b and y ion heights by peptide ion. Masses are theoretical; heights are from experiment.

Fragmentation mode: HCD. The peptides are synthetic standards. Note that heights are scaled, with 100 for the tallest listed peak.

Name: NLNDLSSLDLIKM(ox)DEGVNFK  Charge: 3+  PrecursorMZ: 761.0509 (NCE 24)
147.113   1.0 [y1]
228.134   38.0 [b2]
294.181   2.0 [y2]
342.177   5.0 [b3]
408.224   3.0 [y3]
457.204   8.0 [b4]
542.261   4.0 [y9^2]
564.314   2.0 [y5]
570.288   3.0 [b5]
598.803   1.0 [y10^2]
655.345   2.0 [y11^2]
693.357   3.0 [y6]
712.858   3.0 [y12^2]
744.352   2.0 [b7]
769.400   3.0 [y13^2]
808.384   2.0 [y7]
812.916   11.0 [y14^2]
856.432   37.0 [y15^2]
857.436   21.0 [b8]
912.974   18.0 [y16^2]
955.419   3.0 [y8]
970.488   28.0 [y17^2]
1027.509   100.0 [y18^2]
1083.514   4.0 [y9]
1084.051   2.0 [y19^2]
1085.547   1.0 [b10]

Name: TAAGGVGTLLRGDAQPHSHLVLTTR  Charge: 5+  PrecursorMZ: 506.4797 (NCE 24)
173.092   38.8 [b2]
244.129   5.9 [b3]
301.151   1.2 [b4]
377.214   3.5 [y3]
453.921   1.2 [y12^3]
490.298   10.6 [y4]
492.264   1.2 [y13^3]
563.304   2.4 [y15^3]
580.830   8.2 [y10^2]
585.317   7.1 [b13^2]
589.367   2.4 [y5]
600.999   5.9 [y16^3]
609.647   1.2 [b19^3]
638.694   7.1 [y17^3]
647.341   2.4 [b20^3]
672.376   12.9 [y18^3]
680.378   2.4 [y12^2]
691.383   100.0 [y19^3]
724.406   9.4 [y20^3]
743.413   23.5 [y21^3]
762.421   29.4 [y22^3]
766.402   1.2 [y14^2]
786.100   1.2 [y23^3]

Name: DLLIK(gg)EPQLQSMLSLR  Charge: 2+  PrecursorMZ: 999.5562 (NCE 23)
175.119   7.0 [y1]
229.118   3.0 [b2]
288.203   4.0 [y2]
342.202   33.0 [b3]
375.235   11.0 [y3]
455.286   23.0 [b4]
488.319   4.0 [y4]
619.360   3.0 [y5]
697.424   24.0 [b5]
706.392   13.0 [y6]
772.417   36.0 [y12^2]
826.467   47.0 [b6]
828.959   41.0 [y13^2]
834.450   7.0 [y7]
885.501   23.0 [y14^2]
942.043   10.0 [y15^2]
947.534   5.0 [y8]
1164.662   5.0 [b9]
1172.646   100.0 [y10]
1292.721   7.0 [b10]
1301.688   53.0 [y11]
1543.826   25.0 [y12]
1623.877   3.0 [b13]

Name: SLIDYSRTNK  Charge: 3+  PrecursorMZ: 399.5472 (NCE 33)
147.113   23.0 [y1]
201.123   35.0 [b2]
261.156   3.0 [y2]
362.203   9.0 [y3]
384.704   28.0 [y6^2]
442.217   24.0 [y7^2]
498.759   17.0 [y8^2]
518.305   5.0 [y4]
605.337   36.0 [y5]
768.400   59.0 [y6]
883.427   100.0 [y7]

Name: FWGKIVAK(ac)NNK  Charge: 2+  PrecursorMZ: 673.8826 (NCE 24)
147.113   52.0 [y1]
261.156   9.0 [y2]
334.155   62.0 [b2]
375.199   15.0 [y3]
391.176   13.0 [b3]
507.309   71.0 [y9^2]
519.271   26.0 [b4]
545.304   28.0 [y4]
600.348   63.0 [y10^2]
600.830   8.0 [b10^2]
616.341   47.0 [y5]
632.355   45.0 [b5]
715.410   78.0 [y6]
731.424   35.0 [b6]
802.461   12.0 [b7]
828.494   100.0 [y7]
956.589   11.0 [y8]
972.567   14.0 [b8]
1013.610   94.0 [y9]

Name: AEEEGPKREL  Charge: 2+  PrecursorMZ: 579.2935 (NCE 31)
201.087   81.0 [b2]
330.130   22.0 [b3]
350.211   40.0 [y6^2]
479.254   60.0 [y8^2]
513.746   28.0 [b9^2]
543.775   57.0 [y9^2]
642.393   47.0 [y5]
699.415   100.0 [y6]
828.457   40.0 [y7]
957.500   82.0 [y8]

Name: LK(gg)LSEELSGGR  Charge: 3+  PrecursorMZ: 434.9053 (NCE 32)
175.119   22.0 [y1]
188.601   3.0 [y4^2]
232.140   4.0 [y2]
289.162   25.0 [y3]
356.229   8.0 [b2]
376.194   100.0 [y4]
469.313   7.0 [b3]
489.278   29.0 [y5]
618.321   8.0 [y6]
685.388   9.0 [b5]
814.430   21.0 [b6]

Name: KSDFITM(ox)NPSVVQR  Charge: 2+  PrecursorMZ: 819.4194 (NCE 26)
175.119   22.0 [y1]
216.134   13.0 [b2]
303.178   19.0 [y2]
331.161   39.0 [b3]
402.246   36.0 [y3]
478.230   21.0 [b4]
501.314   6.0 [y4]
524.266   3.0 [y9^2]
588.346   7.0 [y5]
591.314   53.0 [b5]
685.399   87.0 [y6]
692.361   14.0 [b6]
755.372   8.0 [y13^2]
799.442   53.0 [y7]
839.397   9.0 [b7]
946.477   27.0 [y8]
953.440   18.0 [b8]
1047.525   100.0 [y9]
1137.525   3.0 [b10]
1160.609   29.0 [y10]
1236.593   9.0 [b11]
1307.678   21.0 [y11]
1335.661   7.0 [b12]
1422.705   10.0 [y12]
1463.720   5.0 [b13]
1509.737   13.0 [y13]

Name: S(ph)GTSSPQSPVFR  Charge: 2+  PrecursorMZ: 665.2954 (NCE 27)
175.119   4.0 [y1]
225.027   1.0 [b2]
322.187   4.0 [y2]
326.075   20.0 [b3]
415.730   13.0 [y7^2]
459.246   2.0 [y8^2]
500.139   1.0 [b5]
518.309   16.0 [y4]
605.341   11.0 [y5]
733.399   4.0 [y6]
830.452   100.0 [y7]
917.484   23.0 [y8]
1004.516   26.0 [y9]

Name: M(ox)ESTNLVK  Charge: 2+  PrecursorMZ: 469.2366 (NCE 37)
147.113   100.0 [y1]
246.181   50.0 [y2]
277.085   19.0 [b2]
359.265   15.0 [y3]
364.117   3.0 [b3]
473.308   16.0 [y4]
574.356   18.0 [y5]
579.208   9.0 [b5]
661.388   36.0 [y6]
692.292   8.0 [b6]
790.430   10.0 [y7]

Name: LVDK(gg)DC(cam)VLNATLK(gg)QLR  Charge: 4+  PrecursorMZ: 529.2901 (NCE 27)
175.119   4.0 [y1]
213.160   9.0 [b2]
288.203   3.0 [y2]
328.187   1.0 [b3]
329.703   2.0 [y4^2]
386.245   3.0 [y5^2]
416.262   7.0 [y3]
423.195   3.0 [b6^2]
436.769   5.0 [y6^2]
472.288   6.0 [y7^2]
472.729   3.0 [b7^2]
529.309   100.0 [y8^2]
585.851   11.0 [y9^2]
596.325   3.0 [y13^3]
609.652   2.0 [b14^3]
634.667   15.0 [y14^3]
658.399   13.0 [y4]
667.690   5.0 [y15^3]
672.335   1.0 [b11^2]
685.352   3.0 [b5]
715.401   2.0 [y11^2]
771.484   8.0 [y5]
772.914   3.0 [y12^2]
845.382   6.0 [b6]
872.531   8.0 [y6]
943.568   5.0 [y7]
944.451   3.0 [b7]
1057.611   3.0 [y8]

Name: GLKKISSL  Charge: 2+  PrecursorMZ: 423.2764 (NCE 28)
132.102   39.0 [y1]
171.113   25.0 [b2]
219.134   36.0 [y2]
299.208   4.0 [b3]
306.166   7.0 [y3]
314.213   3.0 [b6^2]
338.224   31.0 [y6^2]
357.729   10.0 [b7^2]
394.766   19.0 [y7^2]
419.250   4.0 [y4]
427.303   11.0 [b4]
540.387   22.0 [b5]
547.345   43.0 [y5]
627.419   19.0 [b6]
675.440   100.0 [y6]
714.451   16.0 [b7]

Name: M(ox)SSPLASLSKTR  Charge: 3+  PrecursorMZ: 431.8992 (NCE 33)
175.119   28.0 [y1]
202.634   2.0 [y3^2]
235.075   34.0 [b2]
246.150   12.0 [y4^2]
276.167   22.0 [y2]
302.692   11.0 [y5^2]
322.107   6.0 [b3]
346.208   27.0 [y6^2]
381.727   42.0 [y7^2]
404.262   24.0 [y3]
419.159   2.0 [b4]
438.269   37.0 [y8^2]
486.795   85.0 [y9^2]
491.294   100.0 [y4]
530.311   12.0 [y10^2]
532.244   4.0 [b5]
573.828   4.0 [y11^2]
603.281   3.0 [b6]
604.378   38.0 [y5]
691.410   85.0 [y6]
762.447   100.0 [y7]
875.531   32.0 [y8]
972.584   5.0 [y9]

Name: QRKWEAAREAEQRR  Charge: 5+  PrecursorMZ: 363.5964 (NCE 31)
166.114   2.0 [y2^2]
175.119   70.0 [y1]
230.143   100.0 [y3^2]
285.167   17.0 [b2]
294.664   3.0 [y4^2]
330.183   23.0 [y5^2]
339.185   7.0 [y8^3]
362.864   74.0 [y9^3]
364.696   3.0 [b5^2]
394.704   18.0 [y6^2]
405.878   79.0 [y10^3]
413.262   12.0 [b3]
467.904   20.0 [y11^3]
510.603   4.0 [y12^3]
543.792   6.0 [y9^2]
578.305   7.0 [b9^2]